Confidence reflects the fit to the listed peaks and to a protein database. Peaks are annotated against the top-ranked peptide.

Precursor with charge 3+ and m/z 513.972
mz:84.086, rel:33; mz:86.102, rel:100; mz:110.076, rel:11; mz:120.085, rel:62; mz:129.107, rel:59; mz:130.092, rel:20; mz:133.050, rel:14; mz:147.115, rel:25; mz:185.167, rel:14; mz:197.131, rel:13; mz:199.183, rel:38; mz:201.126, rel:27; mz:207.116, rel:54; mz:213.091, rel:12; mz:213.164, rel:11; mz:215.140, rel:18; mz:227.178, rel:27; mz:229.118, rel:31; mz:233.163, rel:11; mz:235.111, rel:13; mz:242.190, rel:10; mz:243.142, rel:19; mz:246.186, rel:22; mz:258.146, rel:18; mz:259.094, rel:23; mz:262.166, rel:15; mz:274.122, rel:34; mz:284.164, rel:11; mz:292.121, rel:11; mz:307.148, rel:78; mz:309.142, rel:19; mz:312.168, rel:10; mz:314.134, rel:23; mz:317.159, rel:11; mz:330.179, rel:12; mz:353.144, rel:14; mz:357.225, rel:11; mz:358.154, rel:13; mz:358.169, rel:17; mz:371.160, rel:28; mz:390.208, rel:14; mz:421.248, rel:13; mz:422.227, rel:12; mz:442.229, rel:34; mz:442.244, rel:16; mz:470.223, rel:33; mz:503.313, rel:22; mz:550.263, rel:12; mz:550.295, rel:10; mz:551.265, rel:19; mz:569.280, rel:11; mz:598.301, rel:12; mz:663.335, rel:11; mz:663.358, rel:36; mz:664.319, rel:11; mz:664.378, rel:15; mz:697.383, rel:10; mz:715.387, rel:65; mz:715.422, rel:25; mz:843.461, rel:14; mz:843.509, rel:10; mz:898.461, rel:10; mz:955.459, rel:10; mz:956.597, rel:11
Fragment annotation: 129.11 y1-H2O+, 130.09 y1-NH3+, 147.12 y1+, 199.18 a2+, 227.18 b2+, 246.19 y2+, 503.31 y5+, 697.38 b13++, 715.39 y7+, 843.51 y8+, 956.60 y9+
Match: ILVEELKPDTGVVK (99%)
Theoretical neutral mass: 1538.8920 Da
Intensity explained: 22%
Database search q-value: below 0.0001
Measured neutral mass: 1538.894 Da

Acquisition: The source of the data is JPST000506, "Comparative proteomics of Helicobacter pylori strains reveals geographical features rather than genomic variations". Sample details: organism: Helicobacter pylori. Peptides were produced with trypsin as the protease.